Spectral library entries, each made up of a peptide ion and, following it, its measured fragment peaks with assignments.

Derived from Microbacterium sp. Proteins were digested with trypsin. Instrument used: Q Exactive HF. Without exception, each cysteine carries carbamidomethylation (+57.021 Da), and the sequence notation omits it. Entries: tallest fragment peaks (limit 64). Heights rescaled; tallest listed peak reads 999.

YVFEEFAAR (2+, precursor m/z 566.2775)
86.10 92
96.39 48
120.08 216 imm F
136.08 902 imm Y
175.12 77 y1
213.47 53
235.14 999 a2
249.12 53 internal FE-CO
263.14 213 b2
277.12 63 internal FE
317.19 51
406.17 55 internal FEE
464.26 90 y4
593.31 169 y5
722.35 253 y6
869.42 892 y7
Conf.: 99%

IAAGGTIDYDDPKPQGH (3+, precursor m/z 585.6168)
129.10 155
156.08 230 y1
157.13 999 a2
185.13 778 b2
213.10 137 y2
226.16 167 internal PK
438.21 945 y4
663.36 986 y6
893.42 117 y8
1056.48 119 y9
1171.49 196 y10
Conf.: 99%